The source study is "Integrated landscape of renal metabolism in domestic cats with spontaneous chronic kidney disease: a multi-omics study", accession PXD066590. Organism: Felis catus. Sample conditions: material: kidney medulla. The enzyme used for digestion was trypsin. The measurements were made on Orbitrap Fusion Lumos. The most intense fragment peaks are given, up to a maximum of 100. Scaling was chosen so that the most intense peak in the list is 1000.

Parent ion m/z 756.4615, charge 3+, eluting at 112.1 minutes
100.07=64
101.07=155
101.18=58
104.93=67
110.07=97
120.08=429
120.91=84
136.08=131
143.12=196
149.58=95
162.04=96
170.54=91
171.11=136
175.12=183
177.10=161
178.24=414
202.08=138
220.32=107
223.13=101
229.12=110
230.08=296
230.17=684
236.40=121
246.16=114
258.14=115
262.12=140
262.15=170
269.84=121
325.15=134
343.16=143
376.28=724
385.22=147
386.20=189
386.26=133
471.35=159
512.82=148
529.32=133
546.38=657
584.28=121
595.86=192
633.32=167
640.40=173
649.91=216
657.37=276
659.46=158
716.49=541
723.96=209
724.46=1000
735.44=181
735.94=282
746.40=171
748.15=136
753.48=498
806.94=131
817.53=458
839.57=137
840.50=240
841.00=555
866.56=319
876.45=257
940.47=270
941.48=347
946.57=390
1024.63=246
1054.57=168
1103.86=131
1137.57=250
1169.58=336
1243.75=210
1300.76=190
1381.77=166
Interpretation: LK(tmt)GPQITGPSLETGLGLK(tmt)
P(correct): 99%
Molecular formula: C97[13C]8H181N23[15N]2O29
Calculated monoisotopic mass: 2266.3666 Da
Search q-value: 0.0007
From protein: AHNAK nucleoprotein (AHNAK, A0ABI8ARF9)
Protein positions: 299-316
Species: Felis catus
Precursor neutral mass: 2266.363 Da
Order not shown by the fragments: L1-K2, G3-Q5, P9-L11, G16-L17
Marked peaks:
m/z 376.28: y1
m/z 230.17: whole tag
m/z 546.38: y3
m/z 716.49: y5
m/z 753.48: b5
m/z 817.53: y6
m/z 946.57: y7
m/z 866.56: b6
m/z 1024.63: b8
m/z 1243.75: y10
m/z 595.86: b10-H2O 2+
m/z 1300.76: y11
m/z 471.35: b2
m/z 659.46: y4
m/z 101.07: imm Q
m/z 512.82: b8 2+
m/z 343.16: int(TGPS)